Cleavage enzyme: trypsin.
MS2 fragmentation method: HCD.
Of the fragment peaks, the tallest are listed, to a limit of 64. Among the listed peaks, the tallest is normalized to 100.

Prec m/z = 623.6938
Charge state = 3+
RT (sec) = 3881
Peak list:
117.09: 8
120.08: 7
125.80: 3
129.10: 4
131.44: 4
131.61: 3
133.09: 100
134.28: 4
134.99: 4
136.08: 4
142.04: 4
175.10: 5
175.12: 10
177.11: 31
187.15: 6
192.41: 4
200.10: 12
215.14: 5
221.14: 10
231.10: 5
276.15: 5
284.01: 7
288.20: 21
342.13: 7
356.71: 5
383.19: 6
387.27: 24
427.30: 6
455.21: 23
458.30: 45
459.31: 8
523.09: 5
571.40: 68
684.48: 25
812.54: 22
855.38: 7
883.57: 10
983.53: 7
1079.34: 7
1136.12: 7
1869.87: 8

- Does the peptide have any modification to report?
  None to report.

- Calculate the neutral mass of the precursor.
  1868.060 Da [(m/z − 1.00728) × 3].

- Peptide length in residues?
  17 residues in total.

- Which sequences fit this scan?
  EETLADLTLAQLLAVLR
Assignment confidence: near certain

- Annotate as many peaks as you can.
  y1 at 175.12, internal TL-CO at 187.15, internal AQ at 200.10, internal TL at 215.14, a2 at 231.10, y2 at 288.20, b3-H2O at 342.13, y3 at 387.27, b4-H2O at 455.21, y4 at 458.30, y5 at 571.40, y6 at 684.48, y7 at 812.54, y8 at 883.57

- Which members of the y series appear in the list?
  y1, y2, y3, y4, y5, y6, y7 and y8.

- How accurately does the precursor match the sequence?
  The calculated value is m/z 623.6946, and the resulting error is -1.2 ppm.

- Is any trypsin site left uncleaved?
  Zero missed sites.

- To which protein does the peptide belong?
  Kelch repeat and BTB domain-containing protein 6 (KBTBD6, Q86V97), residues 211 to 227; it is shared, with other genes numbering 1.